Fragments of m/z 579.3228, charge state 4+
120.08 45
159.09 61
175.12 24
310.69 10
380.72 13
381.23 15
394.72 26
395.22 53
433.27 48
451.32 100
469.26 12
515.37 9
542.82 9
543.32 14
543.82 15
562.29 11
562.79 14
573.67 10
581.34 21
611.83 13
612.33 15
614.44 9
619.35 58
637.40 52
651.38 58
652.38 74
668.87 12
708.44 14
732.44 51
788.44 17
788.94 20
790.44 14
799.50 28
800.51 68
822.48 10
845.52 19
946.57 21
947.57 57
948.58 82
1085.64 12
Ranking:
1. [+304.2071]-QWLLTSGTTEANAWK[+304.2071] (confidence 0.99)
Modified residues: a TMTpro tag on the N-terminus and a TMTpro tag on K15
Elemental formula: C93[13C]14H166N22[15N]4O30
Calculated mass: 2313.2614 Da
Intensity explained: 37%
Source protein: Streptavidin (P22629)
Position in protein: 131-145
Taxon: Streptomyces avidinii
Order taken from the database: S6-A11
Matched peaks:
159.09,immonium W
310.69,y2-NH3++
433.27,b1+
451.32,y1+
619.35,b2+
637.40,y2+
708.44,y3+
732.44,b3+
822.48,y4+
845.52,b4+
946.57,b5+

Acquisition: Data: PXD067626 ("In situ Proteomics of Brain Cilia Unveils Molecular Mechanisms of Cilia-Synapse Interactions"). Origin (species): Mus musculus. Enzyme used for proteolysis: trypsin. Fragment ions were generated by HCD.